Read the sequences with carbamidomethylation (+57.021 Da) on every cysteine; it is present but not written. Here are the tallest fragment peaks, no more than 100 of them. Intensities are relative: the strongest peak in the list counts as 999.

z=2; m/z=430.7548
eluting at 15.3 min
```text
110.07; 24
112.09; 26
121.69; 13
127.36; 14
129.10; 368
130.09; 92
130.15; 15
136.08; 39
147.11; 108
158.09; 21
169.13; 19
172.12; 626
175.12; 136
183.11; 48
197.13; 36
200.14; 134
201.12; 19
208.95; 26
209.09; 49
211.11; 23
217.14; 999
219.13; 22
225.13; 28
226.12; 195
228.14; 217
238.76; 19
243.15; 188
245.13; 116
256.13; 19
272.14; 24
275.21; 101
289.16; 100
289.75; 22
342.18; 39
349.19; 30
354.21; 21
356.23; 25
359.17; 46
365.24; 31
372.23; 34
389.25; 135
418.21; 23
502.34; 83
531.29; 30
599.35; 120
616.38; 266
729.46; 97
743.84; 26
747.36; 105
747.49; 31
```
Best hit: MLNINKK, probability 99%
Modifications: none
Matched intensity: 63%
Protein match: Nucleolar transcription factor 1 (UBTF, P17480)
Explained peaks: y1-H2O = 129.10, y1-NH3 = 130.09, y1 = 147.11, internal LN-CO = 200.14, a2 = 217.14, internal LN = 228.14, internal NK = 243.15, b2 = 245.13, y2 = 275.21, b6-NH3(2+) = 349.19, b3 = 359.17, y6(2+) = 365.24, y3-NH3 = 372.23, y3 = 389.25, y4 = 502.34, y5-NH3 = 599.35, y5 = 616.38, y6 = 729.46

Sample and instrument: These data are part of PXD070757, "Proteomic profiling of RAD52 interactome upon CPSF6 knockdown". The origin of the sample is Homo sapiens. Sample conditions: strain: HEK293T; material: cells; genotype: control shRNA; extract: anti-FLAG immunoprecipitation. The digestion used trypsin. These are HCD spectra acquired on Q Exactive.